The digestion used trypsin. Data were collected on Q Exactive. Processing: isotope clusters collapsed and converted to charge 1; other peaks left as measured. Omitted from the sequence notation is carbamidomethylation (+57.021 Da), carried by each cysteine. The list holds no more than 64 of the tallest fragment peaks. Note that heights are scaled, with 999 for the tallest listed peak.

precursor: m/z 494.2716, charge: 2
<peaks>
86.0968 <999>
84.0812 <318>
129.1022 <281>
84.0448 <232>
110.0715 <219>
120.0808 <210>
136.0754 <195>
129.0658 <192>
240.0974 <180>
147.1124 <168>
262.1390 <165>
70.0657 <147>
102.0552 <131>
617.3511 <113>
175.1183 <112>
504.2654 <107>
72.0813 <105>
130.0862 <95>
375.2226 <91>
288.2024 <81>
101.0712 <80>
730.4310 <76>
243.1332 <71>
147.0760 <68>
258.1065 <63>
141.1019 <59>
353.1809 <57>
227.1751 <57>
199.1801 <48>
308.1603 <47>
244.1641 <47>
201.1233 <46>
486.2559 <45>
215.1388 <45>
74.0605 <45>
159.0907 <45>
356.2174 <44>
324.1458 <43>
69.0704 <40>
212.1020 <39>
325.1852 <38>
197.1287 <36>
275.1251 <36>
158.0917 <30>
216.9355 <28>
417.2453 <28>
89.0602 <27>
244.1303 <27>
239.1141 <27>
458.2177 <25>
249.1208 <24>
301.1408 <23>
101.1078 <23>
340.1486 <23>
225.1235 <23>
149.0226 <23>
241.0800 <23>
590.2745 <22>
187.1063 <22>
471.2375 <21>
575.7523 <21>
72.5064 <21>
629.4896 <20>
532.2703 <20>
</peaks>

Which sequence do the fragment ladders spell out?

Converting the precursor at m/z 494.2716 (2+) to neutral mass gives 986.529 Da.

y-ion ladder, read starting at the C-terminus, from H2O plus a proton (19.018):
y1 147.1124: +128.0946 = K
y2 262.1390: +115.0266 = D
y3 375.2226: +113.0836 = L/I
y4 504.2654: +129.0428 = E
y5 617.3511: +113.0857 = L/I
y6 730.4310: +113.0799 = L/I
What is left from the last y ion to MH+: 257.10 = possibly A + W, or E + Q (order not shown)

Sequence with mass gaps: [257.10 Da]LLELDK. Leu and Ile weigh the same, so both are written L.

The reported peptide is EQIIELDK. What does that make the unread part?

Gap 257.10 -> EQ (257.101)
Whole peptide: calculated 986.528 Da, measured 986.529.

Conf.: 99%
Explained peaks:
147.1124	y1
262.1390	y2
375.2226	y3
504.2654	y4
617.3511	y5
730.4310	y6
258.1065	b2
129.1022	y1-H2O
130.0862	y1-NH3
244.1303	y2-H2O
486.2559	y4-H2O
240.0974	b2-H2O
241.0800	b2-NH3
353.1809	b3-H2O
102.0552	a1
199.1801	internal II-CO
215.1388	internal IE-CO
225.1235	internal IE-H2O
227.1751	internal II
243.1332	internal IE
356.2174	internal IIE
84.0448	imm. E-H2O
84.0812	imm. K-NH3
86.0968	imm. L/I
101.0712	imm. Q
101.1078	imm. K